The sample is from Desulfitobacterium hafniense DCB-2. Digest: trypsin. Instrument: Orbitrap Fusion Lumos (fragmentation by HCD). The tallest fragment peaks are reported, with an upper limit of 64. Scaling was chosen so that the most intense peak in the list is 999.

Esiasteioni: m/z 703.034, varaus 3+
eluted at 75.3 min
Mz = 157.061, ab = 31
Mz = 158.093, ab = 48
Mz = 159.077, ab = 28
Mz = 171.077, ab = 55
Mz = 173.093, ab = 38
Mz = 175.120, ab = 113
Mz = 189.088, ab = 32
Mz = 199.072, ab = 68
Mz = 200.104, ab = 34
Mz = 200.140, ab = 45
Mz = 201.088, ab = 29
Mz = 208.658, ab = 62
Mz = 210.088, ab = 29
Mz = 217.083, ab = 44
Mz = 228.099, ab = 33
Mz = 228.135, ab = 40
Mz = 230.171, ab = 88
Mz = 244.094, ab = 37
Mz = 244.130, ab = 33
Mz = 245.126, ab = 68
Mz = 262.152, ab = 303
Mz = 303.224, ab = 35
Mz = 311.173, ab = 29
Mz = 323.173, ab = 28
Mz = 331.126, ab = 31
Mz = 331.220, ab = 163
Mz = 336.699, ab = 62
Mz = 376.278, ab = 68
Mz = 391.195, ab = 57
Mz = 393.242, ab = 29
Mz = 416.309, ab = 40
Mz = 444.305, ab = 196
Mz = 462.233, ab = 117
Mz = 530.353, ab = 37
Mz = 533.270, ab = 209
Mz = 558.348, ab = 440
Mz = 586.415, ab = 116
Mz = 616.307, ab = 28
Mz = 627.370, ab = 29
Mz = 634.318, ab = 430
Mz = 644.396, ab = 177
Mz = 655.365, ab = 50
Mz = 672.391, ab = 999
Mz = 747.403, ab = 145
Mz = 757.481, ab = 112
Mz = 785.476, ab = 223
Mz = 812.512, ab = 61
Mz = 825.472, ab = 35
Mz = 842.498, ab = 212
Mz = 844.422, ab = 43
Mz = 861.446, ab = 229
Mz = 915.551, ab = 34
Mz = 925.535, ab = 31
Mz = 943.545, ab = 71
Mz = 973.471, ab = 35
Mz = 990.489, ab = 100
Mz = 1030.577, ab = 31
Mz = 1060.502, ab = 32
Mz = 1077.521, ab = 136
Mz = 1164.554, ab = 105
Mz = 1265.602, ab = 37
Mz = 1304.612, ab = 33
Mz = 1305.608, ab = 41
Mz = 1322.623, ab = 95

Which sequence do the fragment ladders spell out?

Since the precursor at m/z 703.034 has charge 3+, its neutral mass is 2106.080 Da.

y ladder from the C-terminus, baseline water + proton = 19.018:
y1 175.120: +156.102 = R
y2 262.152: +87.032 = S
y3 391.195: +129.043 = E
y4 462.233: +71.038 = A
y5 533.270: +71.037 = A
y6 634.318: +101.048 = T
y7 747.403: +113.085 = L/I
y8 861.446: +114.043 = N
y9 990.489: +129.043 = E
y10 1077.521: +87.032 = S
y11 1164.554: +87.033 = S
y12 1265.602: +101.048 = T
y13 1322.623: +57.021 = G
What is left from the last y ion to MH+: 784.46 = an unresolved gap

b series, read from the N-terminus, starting from a proton (1.007):
b1 331.220: +330.213 = T with the terminal +229.16
b2 444.305: +113.085 = L/I
b3 558.348: +114.043 = N
b4 672.391: +114.043 = N
b5 785.476: +113.085 = L/I
b6 842.498: +57.022 = G
b7 943.545: +101.047 = T
b8 1030.577: +87.032 = S

matched_peptide = (tmt)-TINNLGTSSENLTAAESR; calculated_mass = 2106.076 Da. The ladders do not distinguish L from I.

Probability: 0.99
Explained peaks: 175.120 y1 +R, 262.152 y2 +S, 391.195 y3 +E, 462.233 y4 +A, 533.270 y5 +A, 634.318 y6 +T, 747.403 y7 +L, 861.446 y8 +N, 990.489 y9 +E, 1077.521 y10 +S, 1164.554 y11 +S, 1265.602 y12 +T, 1322.623 y13 +G, 331.220 b1 +(tmt)-T, 444.305 b2 +I, 558.348 b3 +N, 672.391 b4 +N, 785.476 b5 +L, 842.498 b6 +G, 943.545 b7 +T, 1030.577 b8 +S, 158.093 y1-NH3, 245.126 y2-NH3, 616.307 y6-H2O, 844.422 y8-NH3, 973.471 y9-NH3, 1060.502 y10-NH3, 1304.612 y13-H2O, 1305.608 y13-NH3, 655.365 b4-NH3, 825.472 b6-NH3, 925.535 b7-H2O, 303.224 a1, 416.309 a2, 530.353 a3, 644.396 a4, 757.481 a5, 915.551 a7, 159.077 int GT, 171.077 int TS-H2O, 173.093 int TA, 189.088 int TS, 199.072 int SE-H2O, 200.140 int IN-CO, 201.088 int AE, 217.083 int SE, 228.135 int IN, 244.094 int EN, 244.130 int TAA, 331.126 int SEN, 230.171 whole tag